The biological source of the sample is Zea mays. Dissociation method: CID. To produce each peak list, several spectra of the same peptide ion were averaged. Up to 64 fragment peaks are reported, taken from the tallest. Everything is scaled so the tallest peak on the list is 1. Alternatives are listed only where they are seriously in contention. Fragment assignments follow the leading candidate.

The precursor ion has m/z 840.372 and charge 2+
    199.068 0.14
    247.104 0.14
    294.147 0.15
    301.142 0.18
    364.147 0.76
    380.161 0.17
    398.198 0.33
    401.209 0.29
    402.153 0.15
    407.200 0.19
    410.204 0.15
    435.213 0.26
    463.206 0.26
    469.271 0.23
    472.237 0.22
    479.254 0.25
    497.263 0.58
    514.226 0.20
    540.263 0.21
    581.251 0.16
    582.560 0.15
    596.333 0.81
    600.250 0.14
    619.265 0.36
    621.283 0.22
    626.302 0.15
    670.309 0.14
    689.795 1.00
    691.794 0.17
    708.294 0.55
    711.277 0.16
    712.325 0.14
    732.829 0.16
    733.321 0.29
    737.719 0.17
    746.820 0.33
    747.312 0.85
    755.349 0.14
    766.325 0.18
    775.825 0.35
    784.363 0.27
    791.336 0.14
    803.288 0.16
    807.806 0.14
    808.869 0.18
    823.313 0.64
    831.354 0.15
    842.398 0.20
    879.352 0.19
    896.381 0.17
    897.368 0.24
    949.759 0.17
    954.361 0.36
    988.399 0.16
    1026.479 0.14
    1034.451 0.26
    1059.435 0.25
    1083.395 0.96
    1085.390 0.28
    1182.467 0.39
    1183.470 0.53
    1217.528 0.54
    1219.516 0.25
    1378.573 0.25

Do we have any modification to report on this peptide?
Reportable modification: yes; oxidation on M10.

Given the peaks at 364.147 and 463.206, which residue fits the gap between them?
Delta = 99.059; match: valine (V) (residue mass 99.068).

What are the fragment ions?
401.209 (y3 +PER); 472.237 (y4 +A); 619.265 (y5 +M(+15.99)); 896.381 (y7 +NY); 1059.435 (y8 +Y); 1217.528 (y10 +GT); 364.147 (b3 +DTF); 463.206 (b4 +V); 621.283 (b6 +GT); 784.363 (b7 +Y); 879.352 (y7-NH3); 600.250 (y10-H2O(2+)); 199.068 (b2-H2O); 766.325 (b7-H2O); 435.213 (a4); 831.354 (prec-H2O(2+))

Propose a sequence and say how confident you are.
DTFVGTYNYM(+15.99)APER
Conf.: 0.99
Alternative assignments: none close

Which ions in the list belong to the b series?
b3, b4, b6 and b7.